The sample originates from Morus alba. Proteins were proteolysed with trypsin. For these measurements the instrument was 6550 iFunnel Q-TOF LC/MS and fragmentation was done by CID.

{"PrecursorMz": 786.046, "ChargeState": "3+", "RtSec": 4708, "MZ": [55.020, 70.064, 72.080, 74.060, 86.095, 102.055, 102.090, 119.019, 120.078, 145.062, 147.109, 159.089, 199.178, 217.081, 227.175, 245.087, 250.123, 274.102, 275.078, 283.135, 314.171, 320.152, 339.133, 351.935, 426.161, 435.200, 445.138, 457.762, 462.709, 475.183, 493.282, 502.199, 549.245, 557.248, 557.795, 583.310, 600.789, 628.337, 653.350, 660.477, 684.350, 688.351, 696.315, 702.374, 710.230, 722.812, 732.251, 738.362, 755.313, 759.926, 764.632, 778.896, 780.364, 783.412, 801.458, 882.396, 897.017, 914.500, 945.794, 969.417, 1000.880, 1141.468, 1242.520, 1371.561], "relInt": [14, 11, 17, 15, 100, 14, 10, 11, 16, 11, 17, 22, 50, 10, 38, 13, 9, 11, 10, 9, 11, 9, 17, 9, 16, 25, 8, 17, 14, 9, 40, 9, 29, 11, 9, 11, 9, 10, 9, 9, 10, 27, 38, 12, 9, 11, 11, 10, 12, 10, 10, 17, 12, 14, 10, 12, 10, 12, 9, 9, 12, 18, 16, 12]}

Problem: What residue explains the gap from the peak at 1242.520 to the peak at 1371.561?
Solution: They sit 129.041 apart, and that matches glutamate (E) (residue mass 129.043).

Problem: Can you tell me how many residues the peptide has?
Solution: 21 amino acid residues.

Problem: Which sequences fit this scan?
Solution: LLSSETAVIAETGDSWFNC[Carbamidomethyl]QK (prob. 99%)

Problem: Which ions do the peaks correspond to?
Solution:
V immonium 72.080
y1(2+) 74.060
L/I immonium 86.095
E immonium 102.055
W immonium 159.089
a2 199.178
int(SE) 217.081
b2 227.175
int(TGD) 274.102
int(NC[Carbamidomethyl]) 275.078
int(IAE) 314.171
y3 435.200
y4 549.245
b7-H2O 684.350
y5 696.315
b7 702.374
p-NH3(3+) 780.364
y6 882.396
y7 969.417
y9 1141.468
y10 1242.520
y11 1371.561

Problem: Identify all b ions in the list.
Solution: b2 and b7.

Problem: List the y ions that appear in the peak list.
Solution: y1, y3, y4, y5, y6, y7, y9, y10 and y11.

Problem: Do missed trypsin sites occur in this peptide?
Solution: It has none.